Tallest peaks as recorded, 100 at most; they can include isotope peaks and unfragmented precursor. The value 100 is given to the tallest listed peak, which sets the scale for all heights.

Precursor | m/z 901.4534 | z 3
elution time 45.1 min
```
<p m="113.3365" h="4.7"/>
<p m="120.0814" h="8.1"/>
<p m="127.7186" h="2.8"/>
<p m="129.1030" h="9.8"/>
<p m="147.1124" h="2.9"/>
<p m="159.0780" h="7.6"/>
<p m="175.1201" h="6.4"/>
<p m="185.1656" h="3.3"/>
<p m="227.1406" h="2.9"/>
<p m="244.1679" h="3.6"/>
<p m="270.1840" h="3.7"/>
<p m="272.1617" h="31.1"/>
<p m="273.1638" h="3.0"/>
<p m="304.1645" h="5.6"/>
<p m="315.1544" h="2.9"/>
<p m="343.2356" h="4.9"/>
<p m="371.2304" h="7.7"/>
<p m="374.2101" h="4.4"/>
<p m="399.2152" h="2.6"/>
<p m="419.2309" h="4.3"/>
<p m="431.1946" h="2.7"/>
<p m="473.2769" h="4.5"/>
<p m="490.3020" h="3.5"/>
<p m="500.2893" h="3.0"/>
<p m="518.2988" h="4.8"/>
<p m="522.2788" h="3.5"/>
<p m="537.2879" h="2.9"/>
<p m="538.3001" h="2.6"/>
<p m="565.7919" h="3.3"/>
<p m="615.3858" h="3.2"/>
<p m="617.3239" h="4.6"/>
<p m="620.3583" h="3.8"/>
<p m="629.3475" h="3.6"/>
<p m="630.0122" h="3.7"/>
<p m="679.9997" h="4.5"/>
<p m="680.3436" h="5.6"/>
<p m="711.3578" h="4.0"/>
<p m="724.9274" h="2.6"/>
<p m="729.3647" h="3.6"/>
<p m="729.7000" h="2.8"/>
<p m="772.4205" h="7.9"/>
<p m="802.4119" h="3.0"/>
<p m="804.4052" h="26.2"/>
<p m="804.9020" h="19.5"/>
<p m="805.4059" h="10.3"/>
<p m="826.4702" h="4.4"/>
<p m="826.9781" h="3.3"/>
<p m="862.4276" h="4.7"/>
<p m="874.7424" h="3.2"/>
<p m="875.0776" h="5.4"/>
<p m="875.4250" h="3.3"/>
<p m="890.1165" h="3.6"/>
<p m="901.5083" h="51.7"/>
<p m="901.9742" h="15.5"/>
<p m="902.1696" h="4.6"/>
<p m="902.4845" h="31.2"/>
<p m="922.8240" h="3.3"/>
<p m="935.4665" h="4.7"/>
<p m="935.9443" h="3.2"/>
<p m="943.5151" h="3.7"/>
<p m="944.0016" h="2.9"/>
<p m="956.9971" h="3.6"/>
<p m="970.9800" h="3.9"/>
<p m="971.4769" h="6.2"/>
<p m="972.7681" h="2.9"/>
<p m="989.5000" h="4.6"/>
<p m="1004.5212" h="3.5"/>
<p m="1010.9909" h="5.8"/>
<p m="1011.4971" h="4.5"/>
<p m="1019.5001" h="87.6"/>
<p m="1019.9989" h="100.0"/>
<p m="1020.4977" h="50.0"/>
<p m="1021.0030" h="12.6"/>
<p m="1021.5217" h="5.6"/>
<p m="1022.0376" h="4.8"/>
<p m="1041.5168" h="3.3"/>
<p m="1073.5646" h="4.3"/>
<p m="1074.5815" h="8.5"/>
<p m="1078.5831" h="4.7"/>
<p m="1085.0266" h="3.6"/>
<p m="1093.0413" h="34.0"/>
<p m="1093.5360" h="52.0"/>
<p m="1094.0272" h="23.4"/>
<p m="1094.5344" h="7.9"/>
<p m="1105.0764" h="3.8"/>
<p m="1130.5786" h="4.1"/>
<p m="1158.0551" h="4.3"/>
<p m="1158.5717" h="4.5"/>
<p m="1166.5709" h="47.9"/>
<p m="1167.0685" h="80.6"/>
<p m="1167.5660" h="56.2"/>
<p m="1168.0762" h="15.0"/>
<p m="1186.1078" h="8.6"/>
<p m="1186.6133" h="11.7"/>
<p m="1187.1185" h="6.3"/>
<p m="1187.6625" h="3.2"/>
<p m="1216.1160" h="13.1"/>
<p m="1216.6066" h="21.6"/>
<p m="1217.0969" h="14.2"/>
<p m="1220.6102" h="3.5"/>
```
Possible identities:
- TGLVFFPAFDWAISPTHPEREER (0.90)
Formula: C126H180N32O35
Calculated monoisotopic mass: 2701.3289 Da
Intensity explained: 64%
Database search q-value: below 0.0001
Order not shown by the fragments: T1-G2, A8-D10, A12-E21
Peak annotations:
120.0814: imm(F)
159.0780: b2
175.1201: y1
244.1679: a3
270.1840: internal-GLV
272.1617: b3
273.1638: b3+i
304.1645: y2
343.2356: a4
371.2304: b4
431.1946: internal-PAFD
500.2893: b5-H2O
518.2988: b5
711.3578: y12²⁺
804.4052: y13²⁺
804.9020: y13²⁺+i
805.4059: y13²⁺+2i
935.4665: b17-H2O²⁺
970.9800: y16²⁺
971.4769: y16²⁺+i
1010.9909: y17-NH3²⁺
1011.4971: y17-NH3²⁺+i
1019.5001: y17²⁺
1019.9989: y17²⁺+i
1020.4977: y17²⁺+2i
1021.0030: y17²⁺+3i
1093.0413: y18²⁺
1093.5360: y18²⁺+i
1158.0551: y19-NH3²⁺
1166.5709: y19²⁺
1167.0685: y19²⁺+i
1167.5660: y19²⁺+2i
1168.0762: y19²⁺+3i
1216.1160: y20²⁺

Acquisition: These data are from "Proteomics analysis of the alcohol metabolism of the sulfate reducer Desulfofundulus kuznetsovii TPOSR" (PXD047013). The sample was sourced from Desulfofundulus sp. TPOSR. Digestion was done with trypsin. The spectra come from Orbitrap Exploris 480, and fragmentation was by HCD.